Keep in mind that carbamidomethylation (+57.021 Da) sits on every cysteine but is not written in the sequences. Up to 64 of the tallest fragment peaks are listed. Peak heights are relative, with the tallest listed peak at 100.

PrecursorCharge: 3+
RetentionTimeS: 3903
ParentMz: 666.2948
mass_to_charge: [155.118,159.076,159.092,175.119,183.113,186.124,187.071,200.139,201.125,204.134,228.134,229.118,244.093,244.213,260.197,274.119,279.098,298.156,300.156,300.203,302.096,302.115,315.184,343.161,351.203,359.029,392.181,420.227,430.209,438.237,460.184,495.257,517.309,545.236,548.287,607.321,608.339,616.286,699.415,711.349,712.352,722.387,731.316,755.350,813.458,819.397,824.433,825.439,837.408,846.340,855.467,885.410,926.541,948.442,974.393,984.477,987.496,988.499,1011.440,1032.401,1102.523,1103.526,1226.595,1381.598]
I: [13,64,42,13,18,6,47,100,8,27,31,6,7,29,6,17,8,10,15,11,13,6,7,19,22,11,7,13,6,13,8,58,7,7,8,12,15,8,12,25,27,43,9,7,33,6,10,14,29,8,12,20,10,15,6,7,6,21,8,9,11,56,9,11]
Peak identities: 204.134 is y2 +GK; 351.203 is y3 +F; 438.237 is y4 +S; 495.257 is y5 +G; 608.339 is y6 +I; 722.387 is y8 +GG; 837.408 is y9 +D; 1381.598 is y13; 755.350 is y14++ +K; 187.071 is b2 +GE; 302.096 is b3 +D; 1032.401 is b8; 186.124 is y2-H2O; 420.227 is y4-H2O; 819.397 is y9-H2O; 948.442 is y10-NH3; 159.076 is a2; 430.209 is int(DWK); 545.236 is int(KWDD); 616.286 is int(DWKW); 159.092 is imm W
Shortlist:
#1 GEDWKWDDQDGGIGSFGK (99%)
Modifications: none
Chemical formula: C88H121N23O31
Precursor error: +1.3 ppm
Explained intensity: 40%
Bonds covered: 12 of 17
Precursor neutral mass: 1995.863 Da
Order taken from the database: G1-E2, W6-D8, G17-K18
Probable second peptide in the scan: NIDYIYQCLK/2 at m/z 665.33, with 228.134 is b2; 260.197 is y2; 343.161 is b3; 548.287 is y4; 711.349 is y5; 824.433 is y6; 987.496 is y7; 1102.523 is y8

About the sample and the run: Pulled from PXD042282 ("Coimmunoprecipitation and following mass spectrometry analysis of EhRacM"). The sample is from Entamoeba histolytica HM-1:IMSS. Sample details: strain: HM-1:IMSS; material: trophozoites; genotype: HA-EhRacM overexpression; treatment: DSP crosslinking; medium: BIS medium; extract: anti-HA co-immunoprecipitation eluate. Proteins were cut into peptides with trypsin. MS instrument: Orbitrap Fusion Lumos.